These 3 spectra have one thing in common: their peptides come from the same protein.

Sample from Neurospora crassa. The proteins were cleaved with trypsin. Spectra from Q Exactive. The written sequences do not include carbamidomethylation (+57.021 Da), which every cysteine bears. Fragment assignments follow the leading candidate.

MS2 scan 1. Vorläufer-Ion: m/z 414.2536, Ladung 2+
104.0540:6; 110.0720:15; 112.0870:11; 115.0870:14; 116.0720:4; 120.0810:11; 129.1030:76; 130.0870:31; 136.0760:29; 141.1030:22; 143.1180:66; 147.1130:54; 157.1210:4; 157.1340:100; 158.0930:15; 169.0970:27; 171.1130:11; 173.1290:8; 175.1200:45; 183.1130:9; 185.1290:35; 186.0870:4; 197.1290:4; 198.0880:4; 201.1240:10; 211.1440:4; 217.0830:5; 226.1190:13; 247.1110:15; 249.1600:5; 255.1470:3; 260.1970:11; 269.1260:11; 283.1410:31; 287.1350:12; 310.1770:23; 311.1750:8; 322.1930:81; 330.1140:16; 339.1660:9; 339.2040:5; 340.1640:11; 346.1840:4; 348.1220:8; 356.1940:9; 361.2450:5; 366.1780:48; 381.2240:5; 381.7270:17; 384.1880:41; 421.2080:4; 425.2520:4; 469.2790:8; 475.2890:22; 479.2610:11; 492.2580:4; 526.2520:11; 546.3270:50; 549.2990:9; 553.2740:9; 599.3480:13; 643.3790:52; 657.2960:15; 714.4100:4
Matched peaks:
y1 +K 147.1130
y2 +I 260.1970
y3 +T 361.2450
y4 +N 475.2890
y5 +A 546.3270
y6 +P 643.3790
y6^2 322.1930
y7 +A 714.4100
b2 +LA 185.1290
y1-H2O 129.1030
y1-NH3 130.0870
a2 157.1340
ANT-H2O internal 269.1260
PAN internal 283.1410
ANT internal 287.1350
PANT internal 384.1880
Potential peptides: {"LAPANTIK": "confident"}

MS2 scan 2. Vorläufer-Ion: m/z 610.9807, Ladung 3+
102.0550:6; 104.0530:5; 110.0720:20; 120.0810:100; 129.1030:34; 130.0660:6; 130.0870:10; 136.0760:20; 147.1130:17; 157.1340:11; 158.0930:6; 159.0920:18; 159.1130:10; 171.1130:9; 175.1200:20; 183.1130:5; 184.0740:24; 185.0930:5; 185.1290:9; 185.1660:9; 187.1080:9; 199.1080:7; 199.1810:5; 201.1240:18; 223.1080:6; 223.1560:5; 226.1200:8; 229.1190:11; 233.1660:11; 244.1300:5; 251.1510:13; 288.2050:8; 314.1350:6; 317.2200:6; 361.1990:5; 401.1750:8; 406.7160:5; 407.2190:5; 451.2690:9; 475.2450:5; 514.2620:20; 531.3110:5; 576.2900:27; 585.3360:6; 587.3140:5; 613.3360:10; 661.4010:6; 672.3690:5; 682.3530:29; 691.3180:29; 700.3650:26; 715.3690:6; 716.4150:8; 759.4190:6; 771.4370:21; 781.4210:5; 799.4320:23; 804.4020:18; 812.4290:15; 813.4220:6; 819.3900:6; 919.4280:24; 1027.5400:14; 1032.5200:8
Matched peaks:
y1 +R 175.1200
y2 +W 361.1990
y3 +N 475.2450
y4 +T 576.2900
y5 +D 691.3180
y6 +I 804.4020
y7 +D 919.4280
y8 +L 1032.5200
b3 +RDE 401.1750
b4 +L 514.2620
b5 +V 613.3360
b6 +S 700.3650
b7 +V 799.4320
b9 +LD 1027.5400
y1-NH3 158.0930
b6-H2O 682.3530
b7-H2O 781.4210
a5 585.3360
a6 672.3690
a7 771.4370
immonium E 102.0550
immonium W 159.0920
Potential peptides: {"RDELVSVLDIDTNWR": "confident"}

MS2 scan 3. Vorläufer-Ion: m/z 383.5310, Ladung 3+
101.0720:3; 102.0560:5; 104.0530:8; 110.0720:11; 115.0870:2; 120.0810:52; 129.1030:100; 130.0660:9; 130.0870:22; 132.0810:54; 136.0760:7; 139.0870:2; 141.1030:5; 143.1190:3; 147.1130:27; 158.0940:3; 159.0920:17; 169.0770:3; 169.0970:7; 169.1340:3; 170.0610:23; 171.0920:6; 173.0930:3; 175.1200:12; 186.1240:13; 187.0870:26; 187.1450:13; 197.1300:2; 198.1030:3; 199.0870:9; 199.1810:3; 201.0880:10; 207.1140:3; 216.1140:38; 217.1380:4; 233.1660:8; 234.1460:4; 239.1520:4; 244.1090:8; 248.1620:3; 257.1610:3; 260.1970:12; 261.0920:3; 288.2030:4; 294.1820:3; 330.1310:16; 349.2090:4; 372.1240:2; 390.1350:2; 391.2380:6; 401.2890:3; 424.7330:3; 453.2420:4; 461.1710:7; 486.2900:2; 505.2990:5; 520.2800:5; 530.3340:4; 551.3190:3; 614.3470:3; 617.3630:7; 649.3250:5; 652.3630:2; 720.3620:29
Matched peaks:
y1 +K 147.1130
y2 +L 260.1970
y3 +M 391.2380
y4 +E 520.2800
y5 +E 649.3250
y6 +A 720.3620
y7^2 +K 424.7330
y8^2 +G 453.2420
b2 +GW 244.1090
y1-H2O 129.1030
y1-NH3 130.0870
a2 216.1140
GKA internal 257.1610
AEE internal 330.1310
EEM-H2O internal 372.1240
EEM internal 390.1350
AEEM internal 461.1710
immonium E 102.0560
immonium M 104.0530
immonium W 159.0920
Potential peptides: {"GWGKAEEMLK": "confident"}

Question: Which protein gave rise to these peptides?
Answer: ABC transporter (NCU04097, Q1K6V7).

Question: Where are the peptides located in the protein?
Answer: LAPANTIK (61-68), RDELVSVLDIDTNWR (117-131), GWGKAEEMLK (215-224).

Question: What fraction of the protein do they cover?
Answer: The protein has 297 residues and they cover 33 of them (11%).